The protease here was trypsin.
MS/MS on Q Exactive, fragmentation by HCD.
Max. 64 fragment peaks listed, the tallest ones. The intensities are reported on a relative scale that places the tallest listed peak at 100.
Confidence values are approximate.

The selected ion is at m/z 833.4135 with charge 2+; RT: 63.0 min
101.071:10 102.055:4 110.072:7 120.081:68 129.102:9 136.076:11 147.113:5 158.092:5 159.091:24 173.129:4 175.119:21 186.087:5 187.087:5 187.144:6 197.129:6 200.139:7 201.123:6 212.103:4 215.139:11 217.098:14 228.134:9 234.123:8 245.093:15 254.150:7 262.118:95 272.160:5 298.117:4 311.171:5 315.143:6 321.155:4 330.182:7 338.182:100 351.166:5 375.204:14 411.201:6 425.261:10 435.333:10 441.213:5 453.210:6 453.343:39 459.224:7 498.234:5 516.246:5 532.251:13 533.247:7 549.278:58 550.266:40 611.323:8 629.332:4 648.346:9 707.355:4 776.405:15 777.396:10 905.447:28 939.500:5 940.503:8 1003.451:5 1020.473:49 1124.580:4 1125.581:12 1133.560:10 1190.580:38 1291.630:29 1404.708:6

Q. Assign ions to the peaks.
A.
y1 +R 175.119
y2 +Y 338.182
y4 +PN 549.278
y5 +V 648.346
y6 +Q 776.405
y7 +E 905.447
y8 +N[+0.9840] 1020.473
y9 +L 1133.560
y10 +G 1190.580
y11 +T 1291.630
y12 +L 1404.708
b2 +FN 262.118
b3 +L 375.204
y1-17 158.092
y2-17 321.155
y4-17 532.251
y8-17 1003.451
b2-17 245.093
b4-17 459.224
b5-17 516.246
b6-17 629.332
a2 234.123
internal LT-28 187.144
internal VP 197.129
internal NL-28 200.139
internal PN 212.103
internal LT 215.139
internal NL 228.134
internal LTG-18 254.150
internal LTG 272.160
internal VPN 311.171
immonium Q 101.071
immonium E 102.055
immonium F 120.081
immonium Y 136.076

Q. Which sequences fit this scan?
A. FNLTGLN[+0.9840]EQVPNYR (99%)

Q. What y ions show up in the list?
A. y1, y2, y4, y5, y6, y7, y8, y9, y10, y11 and y12.

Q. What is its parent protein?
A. Casein kinase II subunit beta (CkIIbeta, P08182), residues 34 to 47; the same sequence is also encoded elsewhere (other genes: 1).

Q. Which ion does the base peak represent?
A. The identity of the m/z 338.182 peak is y2: the last 2 residues (YR), charge 1+.

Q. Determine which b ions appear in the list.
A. b2 and b3.